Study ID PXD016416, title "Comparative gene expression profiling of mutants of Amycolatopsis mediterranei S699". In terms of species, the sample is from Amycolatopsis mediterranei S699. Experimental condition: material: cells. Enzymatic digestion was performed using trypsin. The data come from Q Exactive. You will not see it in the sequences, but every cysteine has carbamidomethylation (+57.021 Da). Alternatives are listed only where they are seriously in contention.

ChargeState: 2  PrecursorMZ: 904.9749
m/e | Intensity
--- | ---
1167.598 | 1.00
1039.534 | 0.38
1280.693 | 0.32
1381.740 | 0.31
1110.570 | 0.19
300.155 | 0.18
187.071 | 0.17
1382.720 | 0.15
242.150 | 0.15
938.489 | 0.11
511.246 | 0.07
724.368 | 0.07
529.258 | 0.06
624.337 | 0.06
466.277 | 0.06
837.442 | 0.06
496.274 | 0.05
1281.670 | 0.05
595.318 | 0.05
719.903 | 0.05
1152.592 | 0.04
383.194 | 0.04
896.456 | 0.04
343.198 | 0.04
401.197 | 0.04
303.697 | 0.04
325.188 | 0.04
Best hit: GELQTIGATTLEEYRK
Conf.: 0.99
Not ruled out: -
Mods: none
Elemental formula: C78H129N21O28
Error: +2.0 ppm
Bond coverage: 12 of 15
Stretches of unproven order: G1-E2, Y14-K16
Matched peaks: 466.28 [y_3+] | 595.32 [y_4+] | 724.37 [y_5+] | 837.44 [y_6+] | 938.49 [y_7+] | 1039.53 [y_8+] | 1110.57 [y_9+] | 1167.60 [y_10+] | 1280.69 [y_11+] | 1381.74 [y_12+] | 187.07 [b_2+] | 300.16 [b_3+] | 529.26 [b_5+] | 511.25 [b_5-H2O+] | 624.34 [b_6-H2O+] | 896.46 [precursor-NH3++] | 242.15 [internal-LQ] | 325.19 [internal-LQT-H2O] | 343.20 [internal-LQT]